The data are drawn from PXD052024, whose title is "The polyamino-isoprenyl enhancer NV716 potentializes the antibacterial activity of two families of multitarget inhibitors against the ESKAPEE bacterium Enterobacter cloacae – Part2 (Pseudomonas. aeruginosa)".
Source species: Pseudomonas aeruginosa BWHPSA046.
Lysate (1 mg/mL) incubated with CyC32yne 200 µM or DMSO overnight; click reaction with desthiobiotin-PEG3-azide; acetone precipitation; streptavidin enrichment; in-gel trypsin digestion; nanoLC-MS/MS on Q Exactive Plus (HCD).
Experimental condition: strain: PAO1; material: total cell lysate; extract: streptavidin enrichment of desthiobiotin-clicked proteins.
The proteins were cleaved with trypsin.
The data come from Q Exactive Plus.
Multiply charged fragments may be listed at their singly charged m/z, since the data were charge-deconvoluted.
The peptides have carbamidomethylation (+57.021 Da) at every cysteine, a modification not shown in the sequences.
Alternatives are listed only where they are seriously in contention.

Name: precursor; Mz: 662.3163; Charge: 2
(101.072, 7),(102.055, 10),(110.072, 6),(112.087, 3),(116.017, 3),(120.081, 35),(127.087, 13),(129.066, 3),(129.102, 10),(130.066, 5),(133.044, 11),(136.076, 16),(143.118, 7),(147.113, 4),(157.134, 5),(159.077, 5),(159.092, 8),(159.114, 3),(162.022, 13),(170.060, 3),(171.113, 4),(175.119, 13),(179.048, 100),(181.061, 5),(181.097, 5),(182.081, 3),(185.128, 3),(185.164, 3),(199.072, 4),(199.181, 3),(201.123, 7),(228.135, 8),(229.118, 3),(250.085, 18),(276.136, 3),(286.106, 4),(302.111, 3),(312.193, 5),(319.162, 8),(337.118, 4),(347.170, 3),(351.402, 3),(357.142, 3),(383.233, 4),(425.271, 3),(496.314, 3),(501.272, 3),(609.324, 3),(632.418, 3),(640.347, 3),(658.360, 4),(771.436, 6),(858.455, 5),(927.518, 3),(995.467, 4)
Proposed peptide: LPTIAGFASESAC
Certainty: 99%
Modifications: only the fixed ones; Calculated monoisotopic mass: 1322.6177 Da; Mass error: +0.3 ppm; Intensity explained: 52%; Cleavages seen: 7 of 12; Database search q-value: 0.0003; Order taken from the database: L1-T3, G6-A8, S9-E10
Ion assignments: internal AG-CO 101.072, Imm-E 102.055, Imm-F 120.081, internal AG 129.066, Imm-C(cam) 133.044, internal IA-CO 157.134, internal AS 159.077, y1 179.048, internal IA 185.128, y2 250.085, internal AGF 276.136, b3 312.193, y3 337.118, internal AGFA 347.170, b4 425.271, b5 496.314, b8 771.436